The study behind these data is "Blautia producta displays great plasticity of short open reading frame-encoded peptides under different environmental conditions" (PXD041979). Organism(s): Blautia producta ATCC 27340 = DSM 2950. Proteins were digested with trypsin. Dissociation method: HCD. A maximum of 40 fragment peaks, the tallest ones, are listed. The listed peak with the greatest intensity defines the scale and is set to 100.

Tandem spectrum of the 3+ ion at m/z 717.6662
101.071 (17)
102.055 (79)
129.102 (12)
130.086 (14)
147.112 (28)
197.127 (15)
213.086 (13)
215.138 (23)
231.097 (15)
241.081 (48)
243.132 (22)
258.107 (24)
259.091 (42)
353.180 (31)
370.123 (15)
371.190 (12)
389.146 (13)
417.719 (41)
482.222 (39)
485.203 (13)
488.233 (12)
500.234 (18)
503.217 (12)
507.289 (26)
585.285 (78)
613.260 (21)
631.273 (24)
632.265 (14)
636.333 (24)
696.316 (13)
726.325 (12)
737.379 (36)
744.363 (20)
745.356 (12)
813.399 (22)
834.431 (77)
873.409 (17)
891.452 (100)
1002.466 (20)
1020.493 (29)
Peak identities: 147.112 is y1 +K; 197.127 is y3^2+ +FV; 507.289 is y4 +N; 636.333 is y5 +E; 737.379 is y6 +T; 834.431 is y7 +P; 417.719 is y7^2+; 891.452 is y8 +G; 1020.493 is y9 +E; 243.132 is b2 +EL; 371.190 is b3 +Q; 500.234 is b4 +E; 631.273 is b5 +M; 744.363 is b6 +L; 129.102 is y1-18; 130.086 is y1-17; 1002.466 is y17-18^2+; 353.180 is b3-18; 482.222 is b4-18; 613.260 is b5-18; 102.055 is a1; 215.138 is a2; 213.086 is int(TE-18); 231.097 is int(TE); 241.081 is int(EE-18); 258.107 is int(QE); 259.091 is int(EE); 389.146 is int(QEM); 503.217 is int(EMLE); 101.071 is Q immonium
What it could be:
#1 ELQEMLEEEEGPTENFVK: 99%
Chemical formula: C92H143N21O36S; Precursor mass error: +2.0 ppm; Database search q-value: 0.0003; Protein match: Hemerythrin family protein (GXM18_00010, A0ABX6J1R2); Location: 89-106; Residues the ladder does not order: E1-L2, F16-V17